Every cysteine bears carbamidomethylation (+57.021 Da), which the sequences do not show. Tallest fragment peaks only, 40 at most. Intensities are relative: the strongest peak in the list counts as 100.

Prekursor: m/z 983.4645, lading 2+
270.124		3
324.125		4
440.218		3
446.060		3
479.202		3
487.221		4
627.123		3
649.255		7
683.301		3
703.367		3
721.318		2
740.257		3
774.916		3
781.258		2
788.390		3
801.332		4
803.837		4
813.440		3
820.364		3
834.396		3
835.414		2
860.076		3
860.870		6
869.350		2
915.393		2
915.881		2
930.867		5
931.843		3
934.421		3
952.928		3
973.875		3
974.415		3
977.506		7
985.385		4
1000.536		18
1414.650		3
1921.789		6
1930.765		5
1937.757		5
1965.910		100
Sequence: PMYQETSEPSLQALESR
Confidence: about even, 60%
Alternative assignments: another sequence or form, about even, 40%
Measured neutral mass: 1964.914 Da
Peak labels:
- b5, 649.255
- y6, 703.367
- y9, 1000.536
- parent, 1965.910

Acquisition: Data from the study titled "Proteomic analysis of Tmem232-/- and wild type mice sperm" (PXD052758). The sample originates from Mus musculus. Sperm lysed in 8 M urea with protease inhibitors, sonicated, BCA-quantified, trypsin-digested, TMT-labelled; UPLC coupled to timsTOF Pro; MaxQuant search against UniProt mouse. Sample details: material: sperm from caudal epididymis; time: 8 weeks old; multiplexed genotypes: Tmem232 knockout and wild type. Protease: trypsin. Instrument | timsTOF Pro. Fragment peaks have been charge-reduced to 1+ wherever their charge could be determined.